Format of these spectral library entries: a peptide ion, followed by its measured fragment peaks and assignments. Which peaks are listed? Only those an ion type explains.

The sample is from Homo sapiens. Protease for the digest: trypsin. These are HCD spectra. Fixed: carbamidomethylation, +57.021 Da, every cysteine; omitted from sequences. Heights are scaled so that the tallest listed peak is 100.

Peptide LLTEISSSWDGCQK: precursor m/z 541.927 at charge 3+
129.10 25 y1-H2O
130.09 10 y1-NH3
133.04 10 immonium C(cam)
147.11 15 y1
159.09 100 immonium W
173.13 5 int(IS-CO)
183.11 5 int(IS-H2O)
197.13 9 int(LT-H2O)
199.18 60 a2
201.12 17 int(IS)
203.10 19 int(TE-CO)
213.09 7 int(TE-H2O)
215.14 10 int(LT)
218.06 3 int(GC)
227.18 31 b2
231.10 43 int(TE)
243.13 3 int(EI)
246.13 13 int(SW-CO)
257.16 6 y2-H2O
258.15 28 y2-NH3
274.12 9 int(SW)
275.17 11 y2
302.11 3 int(WD)
310.21 7 b3-H2O
326.17 7 int(LTE-H2O)
328.22 5 b3
333.09 7 int(DGC)
344.18 19 int(LTE)
418.18 2 y3-NH3
429.27 3 a4
431.21 3 int(TEIS)
435.20 6 y3
439.25 12 b4-H2O
457.27 21 b4
475.20 3 y4-NH3
492.22 63 y4
552.34 6 b5-H2O
570.35 3 b5
590.22 7 y5-NH3
607.25 86 y5
639.37 3 b6-H2O
793.33 33 y6
880.37 13 y7
967.39 10 y8
1054.42 16 y9
1167.51 5 y10
Reliability: 99%

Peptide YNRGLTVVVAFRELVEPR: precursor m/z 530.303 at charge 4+
120.08 2 immonium F
136.08 16 immonium Y
143.12 2 int(GL-CO)
158.09 2 y1-NH3
171.11 2 int(GL)
171.15 12 int(VV-CO)
173.13 7 int(TV-CO)
175.12 8 y1
199.14 6 int(VV)
201.12 3 int(TV)
255.15 7 y2-NH3
272.17 81 y2
344.18 4 b6-H2O^2
353.19 3 b6^2
393.72 4 b7-H2O^2
401.21 4 y3
402.72 3 b7^2
434.21 4 b3
441.25 2 int(NRGL)
491.23 3 b4
500.28 5 y4
523.29 15 y8^2
558.81 67 y9^2
576.33 10 a5
604.32 12 b5
608.35 100 y10^2
613.37 4 y5
652.38 3 y17^3
657.88 77 y11^2
677.37 5 a6
687.36 21 b6-H2O
705.37 28 b6
707.42 15 y12^2
742.41 3 y6
757.94 5 y13^2
758.44 6 y13^2+i
776.44 17 a7
786.42 6 b7-H2O
804.44 39 b7
875.51 5 a8
881.49 2 y7-NH3
885.50 2 b8-H2O
903.51 13 b8
1028.56 2 y8-NH3
1029.56 2 y8-NH3+i
1099.60 3 y9-NH3
Reliability: 99%